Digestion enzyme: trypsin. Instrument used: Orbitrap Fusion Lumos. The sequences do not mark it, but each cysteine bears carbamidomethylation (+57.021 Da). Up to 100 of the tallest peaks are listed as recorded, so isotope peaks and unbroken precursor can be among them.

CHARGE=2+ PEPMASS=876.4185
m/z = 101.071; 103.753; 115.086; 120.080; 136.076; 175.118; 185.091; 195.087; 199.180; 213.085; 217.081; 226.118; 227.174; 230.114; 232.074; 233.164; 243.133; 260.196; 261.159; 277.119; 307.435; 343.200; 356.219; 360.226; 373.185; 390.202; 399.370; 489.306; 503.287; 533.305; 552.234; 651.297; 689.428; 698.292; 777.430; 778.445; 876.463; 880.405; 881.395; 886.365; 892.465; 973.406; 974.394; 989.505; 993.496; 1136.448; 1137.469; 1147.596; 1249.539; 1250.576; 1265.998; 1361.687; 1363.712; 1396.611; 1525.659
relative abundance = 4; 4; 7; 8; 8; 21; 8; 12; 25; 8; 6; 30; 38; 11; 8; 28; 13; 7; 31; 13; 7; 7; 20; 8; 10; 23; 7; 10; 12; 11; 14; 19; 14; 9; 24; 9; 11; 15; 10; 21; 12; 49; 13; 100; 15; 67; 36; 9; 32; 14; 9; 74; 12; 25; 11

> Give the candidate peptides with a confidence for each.
ILEFLYSTSYNMDR (99%)

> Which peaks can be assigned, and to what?
imm(F) 120.080 | imm(Y) 136.076 | y1 175.118 | a2 199.180 | b2 227.174 | b3 356.219 | internal LEF 390.202 | b4 503.287 | y5 698.292 | y7 886.365 | y8 973.406 | y9 1136.448 | y10 1249.539 | y11 1396.611 | y12 1525.659

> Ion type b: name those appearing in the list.
b2, b3 and b4.

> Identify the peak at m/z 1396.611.
Ion y11 is the peak at m/z 1396.611: the last 11 residues (FLYSTSYNMDR), charge 1+.

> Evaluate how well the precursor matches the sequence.
Expected m/z 876.4191; deviation -0.7 ppm.